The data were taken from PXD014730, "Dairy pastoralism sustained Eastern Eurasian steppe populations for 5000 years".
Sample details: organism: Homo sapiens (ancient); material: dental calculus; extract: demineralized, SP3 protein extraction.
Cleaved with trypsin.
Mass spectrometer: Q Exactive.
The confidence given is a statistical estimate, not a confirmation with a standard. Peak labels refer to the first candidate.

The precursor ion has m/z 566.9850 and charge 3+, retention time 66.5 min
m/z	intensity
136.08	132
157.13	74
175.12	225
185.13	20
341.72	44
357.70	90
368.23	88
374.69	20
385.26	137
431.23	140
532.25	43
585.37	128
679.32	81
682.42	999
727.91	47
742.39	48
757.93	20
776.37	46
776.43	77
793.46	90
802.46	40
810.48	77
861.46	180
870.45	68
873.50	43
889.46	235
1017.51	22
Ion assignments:
- 682.42: y6
- 889.46: b7
- 175.12: y1
- 861.46: a7
- 385.26: y3
- 136.08: imm Y
- 585.37: y5
- 793.46: y7-NH3
- 368.23: y3-NH3
- 679.32: b5
- 776.43: y13^2
- 810.48: y7
- 742.39: internal PYRDPI
- 727.91: y12^2
- 776.37: b6
- 341.72: y6^2
- 532.25: internal PYRD
- 1017.51: b8
Proposed peptide: FPYRDPIQPSLPLR - very high, 99%
PTMs: none; Molecular formula: C80H123N21O20; Mass error: +4.6 ppm; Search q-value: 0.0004; Neutral mass: 1697.933 Da